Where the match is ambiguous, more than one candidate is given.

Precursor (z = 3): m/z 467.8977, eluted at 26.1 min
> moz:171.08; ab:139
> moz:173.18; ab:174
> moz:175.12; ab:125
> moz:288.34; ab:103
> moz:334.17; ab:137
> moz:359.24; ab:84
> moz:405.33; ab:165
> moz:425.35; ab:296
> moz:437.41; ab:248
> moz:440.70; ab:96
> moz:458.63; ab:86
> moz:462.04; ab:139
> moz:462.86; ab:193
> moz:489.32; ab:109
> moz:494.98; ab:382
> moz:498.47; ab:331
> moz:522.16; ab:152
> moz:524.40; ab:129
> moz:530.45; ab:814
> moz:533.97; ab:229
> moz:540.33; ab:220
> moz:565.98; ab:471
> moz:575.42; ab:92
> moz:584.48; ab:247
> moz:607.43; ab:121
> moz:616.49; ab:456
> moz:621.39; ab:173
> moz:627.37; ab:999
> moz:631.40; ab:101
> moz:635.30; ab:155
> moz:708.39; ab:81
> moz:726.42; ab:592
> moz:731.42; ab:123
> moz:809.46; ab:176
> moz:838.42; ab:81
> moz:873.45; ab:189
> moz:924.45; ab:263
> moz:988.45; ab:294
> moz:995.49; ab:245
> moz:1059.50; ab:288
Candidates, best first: {"GITAADM(ox)VSDHIR": "high, 99%"}
Molecular formula: C57H96N18O21S; Calculated mass: 1400.6718 Da; Mass error: -0.4 ppm; Cleavages seen: 11 of 12; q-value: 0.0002; Stretches of unproven order: G1-I2
Identified fragments: {"627.37": "y5", "530.45": "y9(2+)", "726.42": "y6", "565.98": "y10(2+)", "616.49": "y11(2+)", "494.98": "y8(2+)", "425.35": "y3", "988.45": "y8", "1059.50": "y9", "437.41": "y7(2+)", "540.33": "y4", "873.45": "y7", "171.08": "b2", "462.04": "precursor-H2O(3+)", "175.12": "y1", "607.43": "y11-H2O(2+)", "489.32": "b10(2+)", "288.34": "y2", "708.39": "y6-H2O"}

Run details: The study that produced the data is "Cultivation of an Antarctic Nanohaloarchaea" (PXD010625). Digestion of the proteins employed trypsin. Run on Orbitrap Fusion Lumos. Expect fragment mass errors of up to 0.5 m/z.